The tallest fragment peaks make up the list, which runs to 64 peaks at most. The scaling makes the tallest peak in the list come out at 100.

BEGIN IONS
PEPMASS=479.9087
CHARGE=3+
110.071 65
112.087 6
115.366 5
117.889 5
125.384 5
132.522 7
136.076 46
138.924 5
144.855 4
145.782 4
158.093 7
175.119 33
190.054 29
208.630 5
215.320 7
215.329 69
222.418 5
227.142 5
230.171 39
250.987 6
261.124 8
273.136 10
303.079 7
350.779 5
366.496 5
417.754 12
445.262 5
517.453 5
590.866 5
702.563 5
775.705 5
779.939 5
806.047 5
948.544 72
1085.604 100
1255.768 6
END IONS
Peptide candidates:
#1 (+42.01)-M(+15.99)YHNSSQK(+229.16)R	0.99
Modifications: acetylation on the N-terminus, oxidation on M1 and a TMT 6/10/11-plex tag on K8
Theoretical neutral mass: 1436.7033 Da
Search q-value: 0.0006
Protein: Cyclin-H (CCNH, P51946)
Organism: Homo sapiens
Measured neutral mass: 1436.704 Da
Identified fragments:
1085.604,y7
948.544,y6
110.071,Imm-H
136.076,Imm-Y
230.171,cleaved tag
175.119,y1
190.054,b1
417.754,y5(2+)
158.093,y1-NH3
112.087,Imm-R-NH3

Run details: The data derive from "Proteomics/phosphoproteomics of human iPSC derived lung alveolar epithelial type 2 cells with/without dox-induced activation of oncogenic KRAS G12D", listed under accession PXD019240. Taxon: Homo sapiens. Human iPSC-derived alveolar epithelial type 2 cells (iAEC2s) engineered with a doxycycline-inducible oncogenic KRAS G12D cassette were used to model the earliest events of lung adenocarcinoma initiation. Dox-exposed and vehicle-exposed cells were compared by TMT-labelled deep proteomics and phosphoproteomics; all eight samples were pooled in one TMT set, so every run holds both conditions. Sample details: strain: iPSC line with NKX2-1 GFP and SFTPC tdTomato reporters; material: iPSC-derived alveolar epithelial type 2 cells; genotype: doxycycline-inducible KRAS G12D in AAVS1; extract: whole proteome; tmt mix: doxycycline vs vehicle. Protein digestion was performed with trypsin. Instrument used: Q Exactive HF-X. Multiply charged fragments may be listed at their singly charged m/z, since the data were charge-deconvoluted.